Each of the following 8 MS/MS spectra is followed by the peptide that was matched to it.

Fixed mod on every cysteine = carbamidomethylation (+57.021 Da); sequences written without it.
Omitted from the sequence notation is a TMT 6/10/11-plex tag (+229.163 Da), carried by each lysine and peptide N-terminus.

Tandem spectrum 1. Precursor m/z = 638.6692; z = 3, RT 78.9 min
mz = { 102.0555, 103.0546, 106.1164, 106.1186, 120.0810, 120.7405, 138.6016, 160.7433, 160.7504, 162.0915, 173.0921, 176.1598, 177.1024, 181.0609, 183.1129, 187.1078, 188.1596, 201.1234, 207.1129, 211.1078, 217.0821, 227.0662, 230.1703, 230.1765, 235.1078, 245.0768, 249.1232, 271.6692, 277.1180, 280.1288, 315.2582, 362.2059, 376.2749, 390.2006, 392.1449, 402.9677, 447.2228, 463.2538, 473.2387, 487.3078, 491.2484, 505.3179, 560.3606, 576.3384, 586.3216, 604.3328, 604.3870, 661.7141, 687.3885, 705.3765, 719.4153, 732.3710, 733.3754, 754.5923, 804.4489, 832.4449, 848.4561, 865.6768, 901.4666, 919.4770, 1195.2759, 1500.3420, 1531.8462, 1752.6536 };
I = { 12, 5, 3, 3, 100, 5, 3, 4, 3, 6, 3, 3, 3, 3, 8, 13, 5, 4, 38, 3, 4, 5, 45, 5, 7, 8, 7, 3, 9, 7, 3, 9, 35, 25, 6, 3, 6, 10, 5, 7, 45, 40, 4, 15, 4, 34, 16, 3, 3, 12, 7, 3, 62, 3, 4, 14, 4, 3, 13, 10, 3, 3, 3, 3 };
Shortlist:
1. CTLEVSFEDVEK [99%]
Bonds covered: 11 of 11; Protein: DNA replication licensing factor Mcm6 (Mcm6, Q9V461); Order not fixed by the main ion series: none
Interpreted peaks:
102.06 imm E
120.08 imm F
187.11 internal VS
207.11 internal SF-CO
217.08 internal ED-CO
227.07 internal ED-H2O
230.17 tag ion
235.11 internal SF
245.08 internal ED
249.12 internal FE-CO
277.12 internal FE
362.21 a1
376.27 y1
390.20 b1
392.14 internal FED
463.25 a2
473.24 b2-H2O
487.31 y2-H2O
491.25 b2
505.32 y2
576.34 a3
586.32 b3-H2O
604.33 b3
604.39 y3
705.38 a4
719.42 y4
733.38 b4
804.45 a5
832.44 b5
848.46 y5
901.47 b6-H2O
919.48 b6

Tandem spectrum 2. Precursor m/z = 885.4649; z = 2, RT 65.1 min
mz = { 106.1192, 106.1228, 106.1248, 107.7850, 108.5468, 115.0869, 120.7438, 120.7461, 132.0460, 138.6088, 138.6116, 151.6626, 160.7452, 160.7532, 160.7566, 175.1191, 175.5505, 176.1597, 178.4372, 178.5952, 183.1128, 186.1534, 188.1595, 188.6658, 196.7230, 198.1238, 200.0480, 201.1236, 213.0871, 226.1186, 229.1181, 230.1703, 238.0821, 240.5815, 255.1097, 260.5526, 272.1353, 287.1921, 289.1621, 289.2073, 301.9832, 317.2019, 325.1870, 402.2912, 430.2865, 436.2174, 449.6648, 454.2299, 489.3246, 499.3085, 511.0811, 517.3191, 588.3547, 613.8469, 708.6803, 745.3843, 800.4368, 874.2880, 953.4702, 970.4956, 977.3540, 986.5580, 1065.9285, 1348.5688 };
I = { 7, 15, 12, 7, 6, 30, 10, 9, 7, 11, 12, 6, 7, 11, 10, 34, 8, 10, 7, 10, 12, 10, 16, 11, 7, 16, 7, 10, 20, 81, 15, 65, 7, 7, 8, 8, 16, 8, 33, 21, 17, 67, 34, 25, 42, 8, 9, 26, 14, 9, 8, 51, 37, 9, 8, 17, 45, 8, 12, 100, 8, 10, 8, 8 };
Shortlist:
1. SISAPDPQVEVENR [99%]
Bonds covered: 8 of 13; Protein: Protein insensitive (insv, Q8SYK5); Order not fixed by the main ion series: P5-D6, P7-Q8, V9-E12
Interpreted peaks:
175.12 y1
183.11 internal IS-H2O
198.12 internal PQ-CO
201.12 internal IS
213.09 internal PD
226.12 internal PQ
229.12 internal VE
230.17 tag ion
272.14 y2-NH3
289.16 y2
289.21 a1
317.20 b1
325.19 internal PQV
402.29 a2
430.29 b2
454.23 internal PQVE
489.32 a3
499.31 b3-H2O
517.32 b3
588.35 b4
745.38 y6
800.44 b6
953.47 y8-NH3
970.50 y8

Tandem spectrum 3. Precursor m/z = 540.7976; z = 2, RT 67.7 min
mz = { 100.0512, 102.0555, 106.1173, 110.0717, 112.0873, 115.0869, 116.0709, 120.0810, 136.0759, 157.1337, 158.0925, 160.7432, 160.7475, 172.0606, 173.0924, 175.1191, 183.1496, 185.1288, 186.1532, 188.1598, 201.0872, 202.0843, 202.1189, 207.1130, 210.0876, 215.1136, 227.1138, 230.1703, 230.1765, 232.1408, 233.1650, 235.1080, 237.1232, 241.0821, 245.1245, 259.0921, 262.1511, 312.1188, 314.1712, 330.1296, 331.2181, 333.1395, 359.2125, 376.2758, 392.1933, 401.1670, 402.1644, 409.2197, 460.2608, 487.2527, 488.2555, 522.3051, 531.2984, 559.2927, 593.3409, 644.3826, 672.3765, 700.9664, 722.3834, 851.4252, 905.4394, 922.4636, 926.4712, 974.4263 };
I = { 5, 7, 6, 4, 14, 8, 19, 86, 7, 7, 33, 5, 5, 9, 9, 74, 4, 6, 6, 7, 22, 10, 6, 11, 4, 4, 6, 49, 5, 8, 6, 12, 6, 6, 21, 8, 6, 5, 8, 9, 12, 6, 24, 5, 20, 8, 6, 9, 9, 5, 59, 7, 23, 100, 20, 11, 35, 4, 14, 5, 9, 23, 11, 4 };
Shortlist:
1. EEAIFSR [99%]
Bonds covered: 6 of 6; Protein: LD40680p (CG8185, Q7K4H1); Order not fixed by the main ion series: none
Interpreted peaks:
102.06 imm E
112.09 imm R-NH3
120.08 imm F
157.13 internal AI-CO
158.09 y1-NH3
173.09 internal EA-CO
175.12 y1
185.13 internal AI
201.09 internal EA
207.11 internal FS-CO
230.17 tag ion
235.11 internal FS
245.12 y2-NH3
262.15 y2
314.17 internal EAI
331.22 a1
359.21 b1
392.19 y3-NH3
409.22 y3
460.26 a2
488.26 b2
522.31 y4
531.30 a3
559.29 b3
593.34 y5
644.38 a4
672.38 b4
722.38 y6

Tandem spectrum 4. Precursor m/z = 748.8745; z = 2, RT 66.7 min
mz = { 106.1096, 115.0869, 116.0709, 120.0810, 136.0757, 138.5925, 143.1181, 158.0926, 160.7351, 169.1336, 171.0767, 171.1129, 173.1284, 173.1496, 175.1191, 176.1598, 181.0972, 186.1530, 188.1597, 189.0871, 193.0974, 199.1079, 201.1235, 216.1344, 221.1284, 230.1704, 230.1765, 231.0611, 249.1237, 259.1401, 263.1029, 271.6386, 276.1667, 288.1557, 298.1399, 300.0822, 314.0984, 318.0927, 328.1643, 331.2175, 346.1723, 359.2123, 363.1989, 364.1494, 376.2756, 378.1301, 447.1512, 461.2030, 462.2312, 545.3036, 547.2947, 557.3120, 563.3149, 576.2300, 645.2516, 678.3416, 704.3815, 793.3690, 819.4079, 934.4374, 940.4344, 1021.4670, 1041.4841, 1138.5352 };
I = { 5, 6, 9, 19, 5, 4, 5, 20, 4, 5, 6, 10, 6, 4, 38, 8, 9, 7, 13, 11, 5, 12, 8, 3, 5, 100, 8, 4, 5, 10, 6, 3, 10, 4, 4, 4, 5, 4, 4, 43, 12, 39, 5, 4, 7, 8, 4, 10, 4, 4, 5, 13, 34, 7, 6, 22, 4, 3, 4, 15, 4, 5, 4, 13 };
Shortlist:
1. EPTFDDSISTR [99%]
Bonds covered: 10 of 10; Order not fixed by the main ion series: none
Interpreted peaks:
120.08 imm F
158.09 y1-NH3
171.08 internal ST-H2O
171.11 internal PT-CO
173.13 internal SI-CO
175.12 y1
181.10 internal PT-H2O
189.09 internal ST
199.11 internal PT
201.12 internal SI
221.13 internal TF-CO
230.17 tag ion
231.06 internal DD
249.12 internal TF
259.14 y2-NH3
263.10 internal FD
276.17 y2
288.16 internal SIS
300.08 internal DDS-H2O
318.09 internal DDS
331.22 a1
346.17 y3-NH3
359.21 b1
363.20 y3
364.15 internal TFD
378.13 internal FDD
461.20 internal PTFD
545.30 y5-H2O
557.31 b3
563.31 y5
576.23 internal PTFDD
678.34 y6
704.38 b4
793.37 y7
819.41 b5
934.44 b6
940.43 y8
1021.47 b7
1041.48 y9
1138.54 y10

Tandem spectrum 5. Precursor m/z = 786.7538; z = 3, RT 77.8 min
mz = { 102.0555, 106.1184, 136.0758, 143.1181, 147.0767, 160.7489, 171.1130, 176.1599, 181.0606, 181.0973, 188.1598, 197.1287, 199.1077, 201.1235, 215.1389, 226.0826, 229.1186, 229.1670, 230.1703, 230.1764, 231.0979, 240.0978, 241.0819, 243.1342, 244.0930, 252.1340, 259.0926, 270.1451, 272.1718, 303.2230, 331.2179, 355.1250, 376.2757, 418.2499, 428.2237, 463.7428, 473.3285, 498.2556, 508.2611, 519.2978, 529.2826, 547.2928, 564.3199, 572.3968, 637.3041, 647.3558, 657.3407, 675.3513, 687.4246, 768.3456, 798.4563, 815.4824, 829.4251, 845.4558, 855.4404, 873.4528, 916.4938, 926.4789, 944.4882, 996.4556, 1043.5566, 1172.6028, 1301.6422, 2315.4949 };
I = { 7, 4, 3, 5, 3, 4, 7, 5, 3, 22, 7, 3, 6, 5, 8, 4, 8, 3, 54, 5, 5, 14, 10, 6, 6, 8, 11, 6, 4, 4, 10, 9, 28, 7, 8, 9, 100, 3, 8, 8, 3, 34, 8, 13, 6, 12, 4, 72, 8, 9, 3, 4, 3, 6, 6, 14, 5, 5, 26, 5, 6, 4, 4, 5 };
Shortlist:
1. TSEQPTAVEEIEQDVPK [99%]
Bonds covered: 14 of 16; Order not fixed by the main ion series: P5-T6, I11-E12
Interpreted peaks:
102.06 imm E
143.12 internal AV-CO
171.11 internal AV
181.10 internal PT-H2O
197.13 internal VP
199.11 internal PT
201.12 internal VE-CO
215.14 internal EI-CO
229.12 internal VE
230.17 tag ion
231.10 internal EE-CO
241.08 internal EE-H2O
243.13 internal EI
244.09 internal QD
252.13 internal PTA-H2O
259.09 internal EE
270.15 internal PTA
303.22 a1
331.22 b1
376.28 y1
418.25 b2
473.33 y2
498.26 internal PTAVE
519.30 a3
529.28 b3-H2O
547.29 b3
572.40 y3
647.36 a4
657.34 b4-H2O
675.35 b4
687.42 y4
798.46 y5-NH3
815.48 y5
845.46 a6
855.44 b6-H2O
873.45 b6
916.49 a7
926.48 b7-H2O
944.49 b7
1043.56 b8
1172.60 b9
1301.64 b10

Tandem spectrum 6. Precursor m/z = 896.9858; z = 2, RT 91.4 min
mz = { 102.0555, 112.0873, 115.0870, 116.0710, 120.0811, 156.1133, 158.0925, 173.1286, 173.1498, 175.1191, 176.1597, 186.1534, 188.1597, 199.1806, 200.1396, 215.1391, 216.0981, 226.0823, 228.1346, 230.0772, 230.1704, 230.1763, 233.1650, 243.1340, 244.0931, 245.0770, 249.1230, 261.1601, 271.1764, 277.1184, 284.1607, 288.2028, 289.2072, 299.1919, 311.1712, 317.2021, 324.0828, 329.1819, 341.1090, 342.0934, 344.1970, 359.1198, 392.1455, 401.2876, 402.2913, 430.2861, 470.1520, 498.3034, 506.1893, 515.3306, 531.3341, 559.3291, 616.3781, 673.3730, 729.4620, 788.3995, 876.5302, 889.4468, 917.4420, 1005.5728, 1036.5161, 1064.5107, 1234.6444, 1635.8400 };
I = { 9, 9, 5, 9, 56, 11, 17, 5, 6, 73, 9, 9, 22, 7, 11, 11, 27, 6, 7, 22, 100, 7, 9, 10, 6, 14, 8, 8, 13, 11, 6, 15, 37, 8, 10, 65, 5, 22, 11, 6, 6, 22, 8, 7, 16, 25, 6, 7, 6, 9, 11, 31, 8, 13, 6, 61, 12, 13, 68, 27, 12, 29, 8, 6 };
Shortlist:
1. SLENDEFITNLLR [99%]
Bonds covered: 12 of 12; Order not fixed by the main ion series: none
Interpreted peaks:
102.06 imm E
112.09 imm R-NH3
120.08 imm F
158.09 y1-NH3
175.12 y1
200.14 internal NL-CO
215.14 internal IT
216.10 internal TN
226.08 internal EN-H2O
228.13 internal NL
230.08 internal ND
230.17 tag ion
233.17 internal FI-CO
243.13 internal LE
244.09 internal EN
245.08 internal DE
249.12 internal EF-CO
261.16 internal FI
271.18 y2-NH3
277.12 internal EF
288.20 y2
289.21 a1
311.17 internal ITN-H2O
317.20 b1
329.18 internal ITN
341.11 internal END-H2O
359.12 internal END
392.15 internal DEF
401.29 y3
402.29 a2
430.29 b2
498.30 y4-NH3
506.19 internal NDEF
515.33 y4
531.33 a3
559.33 b3
616.38 y5
673.37 b4
729.46 y6
788.40 b5
876.53 y7
889.45 a6
917.44 b6
1005.57 y8
1036.52 a7
1064.51 b7
1234.64 y10

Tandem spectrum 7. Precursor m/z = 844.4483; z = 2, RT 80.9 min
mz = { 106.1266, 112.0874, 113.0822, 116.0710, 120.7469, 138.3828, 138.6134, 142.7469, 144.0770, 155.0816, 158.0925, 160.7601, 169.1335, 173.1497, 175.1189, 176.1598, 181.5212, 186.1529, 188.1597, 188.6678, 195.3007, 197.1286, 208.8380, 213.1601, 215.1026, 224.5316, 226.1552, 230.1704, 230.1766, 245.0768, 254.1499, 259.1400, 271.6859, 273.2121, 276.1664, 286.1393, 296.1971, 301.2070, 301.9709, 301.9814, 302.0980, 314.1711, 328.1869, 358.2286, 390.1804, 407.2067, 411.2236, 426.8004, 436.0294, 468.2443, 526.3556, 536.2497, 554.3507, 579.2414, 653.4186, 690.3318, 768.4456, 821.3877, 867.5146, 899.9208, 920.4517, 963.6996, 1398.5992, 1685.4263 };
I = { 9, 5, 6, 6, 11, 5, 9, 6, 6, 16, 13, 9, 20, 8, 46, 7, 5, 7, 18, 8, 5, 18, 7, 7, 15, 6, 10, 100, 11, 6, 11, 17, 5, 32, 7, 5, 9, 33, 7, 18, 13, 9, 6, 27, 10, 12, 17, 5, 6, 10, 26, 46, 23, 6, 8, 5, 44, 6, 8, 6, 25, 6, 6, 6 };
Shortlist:
1. AGPVVDVLGDEMTR [99%]
Bonds covered: 10 of 13; Order not fixed by the main ion series: P3-V4, L8-D10
Interpreted peaks:
112.09 imm R-NH3
155.08 internal GP
158.09 y1-NH3
169.13 internal PV-CO
175.12 y1
197.13 internal PV
213.16 internal VL
215.10 internal VD
230.17 tag ion
245.08 internal DE
254.15 internal GPV
259.14 y2-NH3
273.21 a1
276.17 y2
286.14 internal LGD
296.20 internal PVV
301.21 b1
302.10 internal GDE
314.17 internal VVD
328.19 internal DVL
358.23 b2
390.18 y3-NH3
407.21 y3
411.22 internal PVVD
526.36 a4
536.25 y4
554.35 b4
653.42 b5
768.45 b6
821.39 y7
867.51 b7
920.45 y8

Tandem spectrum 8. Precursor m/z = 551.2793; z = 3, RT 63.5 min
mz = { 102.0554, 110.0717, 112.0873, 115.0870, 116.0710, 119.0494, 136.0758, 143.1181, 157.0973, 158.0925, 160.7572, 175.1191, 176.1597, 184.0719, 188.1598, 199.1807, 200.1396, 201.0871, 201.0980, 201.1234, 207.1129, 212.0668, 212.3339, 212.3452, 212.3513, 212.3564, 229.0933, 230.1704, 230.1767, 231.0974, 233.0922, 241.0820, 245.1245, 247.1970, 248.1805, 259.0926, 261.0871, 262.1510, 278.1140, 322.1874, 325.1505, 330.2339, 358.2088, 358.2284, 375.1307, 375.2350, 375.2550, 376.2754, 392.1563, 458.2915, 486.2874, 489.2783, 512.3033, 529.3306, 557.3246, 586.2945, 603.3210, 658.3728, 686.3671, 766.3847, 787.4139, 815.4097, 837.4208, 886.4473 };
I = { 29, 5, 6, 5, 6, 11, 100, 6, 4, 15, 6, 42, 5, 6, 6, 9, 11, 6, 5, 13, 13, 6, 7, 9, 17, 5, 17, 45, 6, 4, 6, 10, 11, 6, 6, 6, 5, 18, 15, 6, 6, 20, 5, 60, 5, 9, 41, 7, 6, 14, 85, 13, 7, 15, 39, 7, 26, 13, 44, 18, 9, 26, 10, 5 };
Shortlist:
1. QQAEEAYNNLSR [99%]
Bonds covered: 11 of 11; Protein: FI07923p (Karybeta3, Q9VN44); Order not fixed by the main ion series: none
Interpreted peaks:
102.06 imm E
112.09 imm R-NH3
136.08 imm Y
158.09 y1-NH3
175.12 y1
201.09 internal AE
201.10 internal NN-CO
201.12 internal LS
229.09 internal NN
230.17 tag ion
231.10 internal EE-CO
241.08 internal EE-H2O
245.12 y2-NH3
259.09 internal EE
262.15 y2
278.11 internal YN
330.23 a1
358.21 y3-NH3
358.23 b1
375.24 y3
392.16 internal YNN
458.29 a2
486.29 b2
489.28 y4
529.33 a3
557.32 b3
586.29 y5-NH3
603.32 y5
658.37 a4
686.37 b4
766.38 y6
787.41 a5
815.41 b5
837.42 y7
886.45 b6

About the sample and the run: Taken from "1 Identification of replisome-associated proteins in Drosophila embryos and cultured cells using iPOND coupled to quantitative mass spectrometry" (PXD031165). Sample from Drosophila melanogaster. Recorded for this sample: material: whole embryos; time: 3-5 h after egg laying (post-MZT); extract: iPOND streptavidin pull-down of EdU-labelled nascent chromatin; multiplexed conditions: EdU pulse and thymidine chase replicates. Digestion was done with trypsin. Peptide fragmentation: HCD.